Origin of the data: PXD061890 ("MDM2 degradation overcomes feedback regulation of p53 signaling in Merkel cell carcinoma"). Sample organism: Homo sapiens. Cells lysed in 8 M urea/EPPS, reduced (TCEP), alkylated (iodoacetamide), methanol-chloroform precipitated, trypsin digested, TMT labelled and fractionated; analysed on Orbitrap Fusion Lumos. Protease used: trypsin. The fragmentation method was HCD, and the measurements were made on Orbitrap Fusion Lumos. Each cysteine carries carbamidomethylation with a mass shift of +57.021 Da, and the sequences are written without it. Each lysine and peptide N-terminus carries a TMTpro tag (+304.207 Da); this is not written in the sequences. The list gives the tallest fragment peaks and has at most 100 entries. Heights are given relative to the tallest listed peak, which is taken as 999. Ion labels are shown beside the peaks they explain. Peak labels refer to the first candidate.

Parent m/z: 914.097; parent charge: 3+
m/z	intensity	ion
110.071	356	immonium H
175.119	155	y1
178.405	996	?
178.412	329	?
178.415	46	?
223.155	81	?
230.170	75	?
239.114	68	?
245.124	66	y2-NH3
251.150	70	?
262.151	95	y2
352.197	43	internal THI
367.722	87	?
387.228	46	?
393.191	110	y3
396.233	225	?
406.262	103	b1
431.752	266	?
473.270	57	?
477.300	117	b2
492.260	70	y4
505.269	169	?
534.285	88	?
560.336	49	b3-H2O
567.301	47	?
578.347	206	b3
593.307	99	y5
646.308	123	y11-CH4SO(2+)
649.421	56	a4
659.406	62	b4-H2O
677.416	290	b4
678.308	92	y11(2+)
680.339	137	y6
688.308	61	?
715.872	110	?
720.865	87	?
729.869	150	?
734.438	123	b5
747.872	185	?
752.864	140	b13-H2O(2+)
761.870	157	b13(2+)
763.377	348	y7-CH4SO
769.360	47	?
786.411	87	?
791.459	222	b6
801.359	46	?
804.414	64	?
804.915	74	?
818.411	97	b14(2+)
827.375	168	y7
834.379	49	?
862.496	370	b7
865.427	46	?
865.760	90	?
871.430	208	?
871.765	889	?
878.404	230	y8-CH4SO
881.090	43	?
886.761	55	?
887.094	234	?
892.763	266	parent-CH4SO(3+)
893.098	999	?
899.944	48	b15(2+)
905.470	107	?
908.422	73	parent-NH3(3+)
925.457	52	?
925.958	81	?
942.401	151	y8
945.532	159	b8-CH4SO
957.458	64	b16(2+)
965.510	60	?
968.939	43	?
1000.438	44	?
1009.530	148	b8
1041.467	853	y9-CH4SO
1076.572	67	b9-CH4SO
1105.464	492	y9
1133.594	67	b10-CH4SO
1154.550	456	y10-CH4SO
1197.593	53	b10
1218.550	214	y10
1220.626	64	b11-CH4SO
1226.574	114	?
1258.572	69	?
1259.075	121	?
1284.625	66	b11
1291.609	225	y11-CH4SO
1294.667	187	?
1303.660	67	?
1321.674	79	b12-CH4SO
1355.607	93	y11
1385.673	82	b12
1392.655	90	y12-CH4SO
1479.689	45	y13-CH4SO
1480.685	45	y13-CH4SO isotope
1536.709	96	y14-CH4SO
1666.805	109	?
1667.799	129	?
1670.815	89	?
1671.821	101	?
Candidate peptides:
* TATVGGAM(ox)MGSTHIYDM(ox)STVMSR (99%)
Modifications: oxidation on M8 and oxidation on M17 | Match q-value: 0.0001 | Source protein: Splicing factor 3B subunit 2 (SF3B2, Q13435) | Location: 792-814 | Neutral mass: 2739.269 Da | Order taken from the database: M9-G10